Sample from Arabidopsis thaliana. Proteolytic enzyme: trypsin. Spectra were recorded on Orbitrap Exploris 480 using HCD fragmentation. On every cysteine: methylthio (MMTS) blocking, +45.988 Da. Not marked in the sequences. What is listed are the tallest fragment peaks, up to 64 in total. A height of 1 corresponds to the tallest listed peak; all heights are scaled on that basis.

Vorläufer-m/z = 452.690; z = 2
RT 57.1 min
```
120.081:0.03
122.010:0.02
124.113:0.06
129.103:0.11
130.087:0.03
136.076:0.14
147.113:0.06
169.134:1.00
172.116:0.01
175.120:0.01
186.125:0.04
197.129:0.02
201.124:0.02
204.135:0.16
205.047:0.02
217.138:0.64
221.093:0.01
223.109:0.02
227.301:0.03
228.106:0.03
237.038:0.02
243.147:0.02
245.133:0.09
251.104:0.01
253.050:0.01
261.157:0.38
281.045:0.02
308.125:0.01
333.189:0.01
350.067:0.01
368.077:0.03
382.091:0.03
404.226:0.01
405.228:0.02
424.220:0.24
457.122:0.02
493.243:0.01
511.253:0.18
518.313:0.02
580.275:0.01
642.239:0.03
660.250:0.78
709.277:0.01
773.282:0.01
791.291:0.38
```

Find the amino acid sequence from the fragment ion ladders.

Precursor at m/z 452.690 and 2+, hence neutral mass 903.365 Da.

y series, C-terminal residue first, counted from water plus a proton (19.018):
y1 147.113: +128.095 = K
y2 204.135: +57.022 = G
y3 261.157: +57.022 = G
y4 424.220: +163.063 = Y
y5 511.253: +87.033 = S
y6 660.250: +148.997 = C(+45.99)
y7 791.291: +131.041 = M
From the end of the y ladder to the whole peptide (MH+): 113.08 = L/I

Match = LMCSYGGK, mass (calc.) = 903.365 Da. The mass differences alone cannot distinguish L from I.

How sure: 0.99
Ions assigned: 147.113 y1+ | 204.135 y2+ | 261.157 y3+ | 424.220 y4+ | 511.253 y5+ | 660.250 y6+ | 791.291 y7+ | 245.133 b2+ | 129.103 y1-H2O+ | 130.087 y1-NH3+ | 186.125 y2-H2O+ | 243.147 y3-H2O+ | 493.243 y5-H2O+ | 642.239 y6-H2O+ | 773.282 y7-H2O+ | 217.138 a2+ | 221.093 internal YG | 223.109 internal SY-CO | 237.038 internal CS | 251.104 internal SY | 253.050 internal MC-CO | 281.045 internal MC | 308.125 internal SYG | 350.067 internal MCS-H2O | 368.077 internal MCS | 457.122 internal CSYG | 136.076 immonium Y